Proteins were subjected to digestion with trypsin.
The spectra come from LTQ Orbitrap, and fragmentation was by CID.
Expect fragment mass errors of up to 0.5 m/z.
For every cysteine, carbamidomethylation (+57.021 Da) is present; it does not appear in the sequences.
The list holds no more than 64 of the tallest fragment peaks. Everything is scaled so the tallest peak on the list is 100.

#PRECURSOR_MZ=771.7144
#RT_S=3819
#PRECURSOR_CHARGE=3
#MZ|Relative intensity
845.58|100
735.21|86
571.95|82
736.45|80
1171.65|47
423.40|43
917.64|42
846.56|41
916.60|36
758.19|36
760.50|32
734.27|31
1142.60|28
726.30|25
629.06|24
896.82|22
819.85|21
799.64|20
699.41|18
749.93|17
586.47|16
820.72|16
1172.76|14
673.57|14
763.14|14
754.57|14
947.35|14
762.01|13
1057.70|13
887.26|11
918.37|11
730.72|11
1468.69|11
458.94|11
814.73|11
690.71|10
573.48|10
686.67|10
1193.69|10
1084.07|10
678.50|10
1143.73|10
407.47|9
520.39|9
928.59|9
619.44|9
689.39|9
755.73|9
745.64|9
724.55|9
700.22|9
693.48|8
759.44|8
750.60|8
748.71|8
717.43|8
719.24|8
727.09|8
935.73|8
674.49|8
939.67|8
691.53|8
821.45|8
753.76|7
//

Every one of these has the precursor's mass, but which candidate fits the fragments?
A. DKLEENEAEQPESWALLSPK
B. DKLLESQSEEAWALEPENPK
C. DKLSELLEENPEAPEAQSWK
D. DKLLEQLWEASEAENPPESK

DKLSELLEENPEAPEAQSWK, candidate C. Totals of matched b and y ions: 5 for A, 5 for B, 25 for C and 3 for D.

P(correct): 0.99
Peak annotations: y7++ 423.40; y8++ 458.94; y10++ 571.95; b5+ 573.48; b10++ 586.47; y5+ 619.44; y11++ 629.06; b6+ 686.67; b12-H2O++ 690.71; y12++ 693.48; b12++ 699.41; b13++ 735.21; y13++ 758.19; b7+ 799.64; y14++ 814.73; y7+ 845.58; y7+ isotope 846.56; y8+ 916.60; b8+ 928.59; y16++ 935.73; b9+ 1057.70; b19++ 1084.07; y10+ 1142.60; y10+ isotope 1143.73; b10+ 1171.65; b10+ isotope 1172.76; b13+ 1468.69